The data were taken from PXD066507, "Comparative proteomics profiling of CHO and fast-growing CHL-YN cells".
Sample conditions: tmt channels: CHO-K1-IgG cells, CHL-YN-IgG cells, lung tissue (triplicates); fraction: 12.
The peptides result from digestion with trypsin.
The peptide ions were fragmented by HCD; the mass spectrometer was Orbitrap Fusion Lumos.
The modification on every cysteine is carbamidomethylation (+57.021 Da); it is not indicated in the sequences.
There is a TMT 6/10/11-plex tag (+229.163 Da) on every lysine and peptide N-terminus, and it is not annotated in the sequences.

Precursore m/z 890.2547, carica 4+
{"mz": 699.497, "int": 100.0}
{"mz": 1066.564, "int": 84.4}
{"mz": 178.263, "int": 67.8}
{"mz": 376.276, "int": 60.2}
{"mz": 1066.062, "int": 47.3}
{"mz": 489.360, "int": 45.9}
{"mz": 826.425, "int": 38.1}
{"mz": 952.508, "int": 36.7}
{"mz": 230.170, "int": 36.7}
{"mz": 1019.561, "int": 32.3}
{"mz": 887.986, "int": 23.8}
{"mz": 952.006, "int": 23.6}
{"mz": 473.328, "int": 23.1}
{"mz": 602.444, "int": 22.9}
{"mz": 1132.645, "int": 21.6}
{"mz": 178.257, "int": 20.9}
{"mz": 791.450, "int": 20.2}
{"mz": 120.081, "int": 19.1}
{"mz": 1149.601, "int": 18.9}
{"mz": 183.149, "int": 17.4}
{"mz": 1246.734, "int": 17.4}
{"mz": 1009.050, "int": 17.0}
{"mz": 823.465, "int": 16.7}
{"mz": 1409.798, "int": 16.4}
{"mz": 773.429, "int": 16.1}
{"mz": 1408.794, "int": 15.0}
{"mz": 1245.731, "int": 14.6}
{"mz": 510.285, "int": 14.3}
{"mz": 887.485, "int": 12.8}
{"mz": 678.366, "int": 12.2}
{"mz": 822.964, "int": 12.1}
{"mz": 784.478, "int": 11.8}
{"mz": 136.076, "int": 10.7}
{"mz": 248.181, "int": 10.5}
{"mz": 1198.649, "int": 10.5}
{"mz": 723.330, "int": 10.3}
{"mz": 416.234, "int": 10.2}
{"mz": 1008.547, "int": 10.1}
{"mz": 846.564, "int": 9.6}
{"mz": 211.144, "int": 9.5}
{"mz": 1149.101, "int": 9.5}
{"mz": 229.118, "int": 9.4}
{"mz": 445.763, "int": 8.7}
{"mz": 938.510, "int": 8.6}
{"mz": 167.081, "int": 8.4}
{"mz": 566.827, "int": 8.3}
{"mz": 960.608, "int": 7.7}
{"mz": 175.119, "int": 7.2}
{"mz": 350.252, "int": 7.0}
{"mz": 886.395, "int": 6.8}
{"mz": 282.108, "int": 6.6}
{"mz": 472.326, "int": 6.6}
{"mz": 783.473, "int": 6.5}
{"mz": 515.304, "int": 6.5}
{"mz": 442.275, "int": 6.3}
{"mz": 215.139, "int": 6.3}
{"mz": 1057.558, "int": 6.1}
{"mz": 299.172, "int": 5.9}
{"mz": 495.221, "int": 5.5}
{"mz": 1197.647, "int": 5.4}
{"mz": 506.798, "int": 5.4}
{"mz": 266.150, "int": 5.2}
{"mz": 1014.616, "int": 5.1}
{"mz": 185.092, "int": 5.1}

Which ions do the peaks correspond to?
699.497 y4 | 1066.564 b16 2+ 13C | 376.276 y1 | 1066.062 b16 2+ | 489.360 y2 | 952.508 b14 2+ 13C | 230.170 tag ion | 1019.561 b7 | 887.986 b13 2+ 13C | 952.006 b14 2+ | 602.444 y3 | 1132.645 b8 | 791.450 b5 | 120.081 imm. F | 1149.601 b18-H2O 2+ 13C | 183.149 internal PL-CO | 1246.734 b9 13C | 1009.050 b15 2+ 13C | 823.465 b12 2+ 13C | 1409.798 b10 13C | 773.429 b11 2+ | 1408.794 b10 | 1245.731 b9 | 887.485 b13 2+ | 678.366 b4 | 822.964 b12 2+ | 136.076 imm. Y | 416.234 b2 | 1008.547 b15 2+ | 846.564 y5 | 211.144 internal PL | 1149.101 b18-H2O 2+ | 229.118 internal VE | 167.081 internal PS-H2O | 960.608 y6 | 350.252 y4 2+ | 515.304 b3 | 299.172 internal LAN | 495.221 internal HVEE | 1014.616 y7-NH3 | 185.092 internal PS

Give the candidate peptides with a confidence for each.
ADVYLVELLYHVEELDPSVLANFPLLK, near certain, 99%

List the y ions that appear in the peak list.
y1, y2, y3, y4, y5 and y6.

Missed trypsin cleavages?
No, none.